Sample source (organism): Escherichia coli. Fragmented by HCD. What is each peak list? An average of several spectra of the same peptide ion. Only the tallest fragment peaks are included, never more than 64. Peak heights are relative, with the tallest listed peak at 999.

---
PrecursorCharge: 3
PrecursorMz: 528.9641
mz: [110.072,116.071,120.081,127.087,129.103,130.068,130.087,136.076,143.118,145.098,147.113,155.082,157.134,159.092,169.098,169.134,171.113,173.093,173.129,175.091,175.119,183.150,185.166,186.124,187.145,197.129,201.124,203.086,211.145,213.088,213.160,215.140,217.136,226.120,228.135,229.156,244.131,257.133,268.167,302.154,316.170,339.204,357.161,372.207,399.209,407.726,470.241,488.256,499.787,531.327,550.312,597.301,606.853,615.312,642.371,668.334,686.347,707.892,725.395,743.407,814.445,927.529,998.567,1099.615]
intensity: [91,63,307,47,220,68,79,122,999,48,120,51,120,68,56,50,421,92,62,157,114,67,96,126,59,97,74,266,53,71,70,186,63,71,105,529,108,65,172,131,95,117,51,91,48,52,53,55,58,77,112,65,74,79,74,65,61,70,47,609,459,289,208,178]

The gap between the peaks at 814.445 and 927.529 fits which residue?
The separation is 113.084, consistent with leucine or isoleucine (L/I) at residue mass 113.084.

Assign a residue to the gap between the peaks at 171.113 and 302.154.
Peak-to-peak difference 131.041; matches methionine (M), residue mass 131.040.

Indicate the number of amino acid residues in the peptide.
The peptide has 15 residues.

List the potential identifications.
  AVMALTALAPDRIDK, 99%

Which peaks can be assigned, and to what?
129.103 [y1-H2O], 130.087 [y1-NH3], 143.118 [a2], 145.098 [int(TA-CO)], 147.113 [y1], 155.082 [int(TA-H2O)], 169.098 [int(AP)], 171.113 [b2], 173.093 [int(TA)], 175.091 [int(MA-CO)], 187.145 [int(LT-CO)], 197.129 [int(LT-H2O)], 203.086 [int(MA)], 213.088 [int(PD)], 215.140 [int(LT)], 244.131 [y2-H2O], 302.154 [b3], 316.170 [int(MAL)], 372.207 [y6(2+)], 399.209 [y7-NH3(2+)], 407.726 [y7(2+)], 499.787 [y9(2+)], 531.327 [y4], 550.312 [y10(2+)], 597.301 [int(PDRID)], 606.853 [y11(2+)], 642.371 [y12(2+)], 707.892 [y13(2+)], 725.395 [y6-H2O], 743.407 [y6], 814.445 [y7], 927.529 [y8], 998.567 [y9], 1099.615 [y10]

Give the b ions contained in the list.
b2 and b3.

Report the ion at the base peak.
mz=143.118; ion=a2; description=the first 2 residues (AV), charge 1+, minus CO